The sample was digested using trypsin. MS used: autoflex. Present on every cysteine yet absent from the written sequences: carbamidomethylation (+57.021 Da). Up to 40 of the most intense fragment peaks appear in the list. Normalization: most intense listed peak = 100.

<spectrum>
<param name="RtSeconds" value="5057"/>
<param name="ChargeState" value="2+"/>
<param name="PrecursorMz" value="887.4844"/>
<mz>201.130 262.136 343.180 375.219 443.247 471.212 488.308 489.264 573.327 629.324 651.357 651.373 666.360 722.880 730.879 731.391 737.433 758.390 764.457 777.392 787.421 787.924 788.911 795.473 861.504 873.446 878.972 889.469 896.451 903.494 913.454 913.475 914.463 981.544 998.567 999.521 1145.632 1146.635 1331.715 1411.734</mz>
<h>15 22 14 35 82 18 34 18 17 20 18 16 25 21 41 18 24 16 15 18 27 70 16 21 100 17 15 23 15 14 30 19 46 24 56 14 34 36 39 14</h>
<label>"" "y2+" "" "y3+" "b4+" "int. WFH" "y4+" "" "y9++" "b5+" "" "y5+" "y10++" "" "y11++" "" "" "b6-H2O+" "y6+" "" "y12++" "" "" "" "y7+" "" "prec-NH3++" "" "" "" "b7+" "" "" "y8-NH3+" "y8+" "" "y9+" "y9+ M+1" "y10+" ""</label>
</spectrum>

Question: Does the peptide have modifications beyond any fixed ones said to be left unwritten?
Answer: No, there is none to report.

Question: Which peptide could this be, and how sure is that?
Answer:
1. SLLEWFHPLYLLDK (confidence 99%)

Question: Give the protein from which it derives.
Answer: Tissue alpha-L-fucosidase (FUCA1, P04066), residues 184 to 197.

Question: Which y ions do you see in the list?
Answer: y2, y3, y4, y5, y6, y7, y8, y9, y10, y11 and y12.

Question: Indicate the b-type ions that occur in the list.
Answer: b4, b5 and b7.